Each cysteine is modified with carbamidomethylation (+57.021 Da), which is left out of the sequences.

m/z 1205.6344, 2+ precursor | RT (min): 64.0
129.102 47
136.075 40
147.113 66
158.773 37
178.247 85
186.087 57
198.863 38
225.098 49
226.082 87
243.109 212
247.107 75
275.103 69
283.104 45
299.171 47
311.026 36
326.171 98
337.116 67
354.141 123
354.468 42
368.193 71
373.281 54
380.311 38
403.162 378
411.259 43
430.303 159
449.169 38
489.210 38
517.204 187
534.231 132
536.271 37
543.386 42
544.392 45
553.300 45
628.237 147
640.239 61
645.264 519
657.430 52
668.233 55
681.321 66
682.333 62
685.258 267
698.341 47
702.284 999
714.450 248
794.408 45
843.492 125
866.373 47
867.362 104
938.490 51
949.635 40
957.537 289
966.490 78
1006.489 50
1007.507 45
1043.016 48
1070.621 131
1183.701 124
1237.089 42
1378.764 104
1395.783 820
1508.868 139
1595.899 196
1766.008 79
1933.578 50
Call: [Gln->pyro-Glu]-QYQNQGLSLPDLINEGNLGLIK (confident, 99%)
PTMs: cyclisation to pyroglutamate on the N-terminus
Mass error: +0.1 ppm
Bond coverage: 18 of 21
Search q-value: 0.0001
Neutral mass: 2409.254 Da
Stretches of unproven order: Q1-Y2, P10-D11
Fragment annotation:
129.102 47 y(1)-H2O
136.075 40 immonium Y
147.113 66 y(1)
158.773 37 ?
178.247 85 ?
186.087 57 int. QG
198.863 38 ?
225.098 49 ?
226.082 87 ?
243.109 212 int. QN
247.107 75 a(2)
275.103 69 b(2)
283.104 45 ?
299.171 47 int. QGL
311.026 36 ?
326.171 98 int. LPD
337.116 67 ?
354.141 123 ?
354.468 42 ?
368.193 71 ?
373.281 54 y(3)
380.311 38 ?
403.162 378 b(3)
411.259 43 int. LSLP
430.303 159 y(4)
449.169 38 ?
489.210 38 a(4)
517.204 187 b(4)
534.231 132 int. YQNQ
536.271 37 ?
543.386 42 y(5)
544.392 45 ?
553.300 45 int. PDLIN
628.237 147 b(5)-NH3
640.239 61 ?
645.264 519 b(5)
657.430 52 y(6)
668.233 55 ?
681.321 66 ?
682.333 62 ?
685.258 267 b(6)-NH3
698.341 47 ?
702.284 999 b(6)
714.450 248 y(7)
794.408 45 ?
843.492 125 y(8)
866.373 47 ?
867.362 104 ?
938.490 51 ?
949.635 40 ?
957.537 289 y(9)
966.490 78 ?
1006.489 50 ?
1007.507 45 ?
1043.016 48 ?
1070.621 131 y(10)
1183.701 124 y(11)
1237.089 42 ?
1378.764 104 y(13)-NH3
1395.783 820 y(13)
1508.868 139 y(14)
1595.899 196 y(15)
1766.008 79 y(17)
1933.578 50 ?

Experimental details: Origin (species): Prevotella intermedia ATCC 25611 = DSM 20706. Experimental condition: strain: ATCC 25611. The peptides result from digestion with trypsin. Instrument = Orbitrap Fusion Lumos.